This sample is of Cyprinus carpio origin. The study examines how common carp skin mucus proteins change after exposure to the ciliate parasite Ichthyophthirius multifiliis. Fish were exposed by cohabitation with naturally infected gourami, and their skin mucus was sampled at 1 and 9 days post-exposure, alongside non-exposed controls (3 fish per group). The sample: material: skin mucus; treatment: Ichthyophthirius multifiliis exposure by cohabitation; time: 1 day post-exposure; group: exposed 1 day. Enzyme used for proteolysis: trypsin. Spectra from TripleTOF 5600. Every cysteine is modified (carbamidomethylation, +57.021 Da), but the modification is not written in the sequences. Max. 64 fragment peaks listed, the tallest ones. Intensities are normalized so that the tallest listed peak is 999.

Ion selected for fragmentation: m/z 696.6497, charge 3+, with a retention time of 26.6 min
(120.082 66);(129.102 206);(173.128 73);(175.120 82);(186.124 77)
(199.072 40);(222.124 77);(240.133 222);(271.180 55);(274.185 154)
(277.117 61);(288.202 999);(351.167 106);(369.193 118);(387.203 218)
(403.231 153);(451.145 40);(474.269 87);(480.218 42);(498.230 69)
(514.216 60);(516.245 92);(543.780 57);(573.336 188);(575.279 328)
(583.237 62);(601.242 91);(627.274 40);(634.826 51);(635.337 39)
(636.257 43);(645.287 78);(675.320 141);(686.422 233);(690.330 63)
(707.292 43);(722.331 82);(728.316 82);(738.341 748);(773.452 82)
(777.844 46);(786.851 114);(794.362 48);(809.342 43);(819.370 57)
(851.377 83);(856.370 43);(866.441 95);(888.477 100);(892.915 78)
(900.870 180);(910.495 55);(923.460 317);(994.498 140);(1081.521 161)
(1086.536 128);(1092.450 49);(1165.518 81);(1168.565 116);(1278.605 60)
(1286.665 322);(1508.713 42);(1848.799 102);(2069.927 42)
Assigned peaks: y1 +R = 175.120, y2 +L = 288.202, y3 +D = 403.231, y5 +GD = 575.279, y6 +Y = 738.341, y7 +K = 866.441, y8 +G = 923.460, y9 +A = 994.498, y10 +S = 1081.521, y11 +S = 1168.565, y13^2 +M(+15.99)Q = 722.331, y14^2 +E = 786.851, y15^2 +E = 851.377, y16 +F = 1848.799, b2 +(-17.03)-QK = 240.133, b3 +F = 387.203, b4 +E = 516.245, b5 +E = 645.287, b10^2 = 583.237, b16^2 = 900.870, y2-NH3 = 271.180, y12-H2O = 1278.605, y13-CH4SO^2 = 690.330, y14-H2O^2 = 777.844, y15-CH4SO^2 = 819.370, b2-H2O = 222.124, b3-H2O = 369.193, b4-H2O = 498.230, b5-H2O = 627.274, p-CH4SO^3 = 675.320, GK internal = 186.124, FE internal = 277.117, YGDD internal = 451.145, immonium F = 120.082
Proposed peptides:
* (-17.03)-QKFEEM(+15.99)QSSAGKYGDDLR, probability 0.99
Theoretical neutral mass: 2086.9266 Da
Error: +0.3 ppm
Bonds covered: 14 of 17
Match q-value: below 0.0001
Observed mass: 2086.927 Da
Residues whose order the peaks leave open: Q1-K2, M6-Q7, G14-D15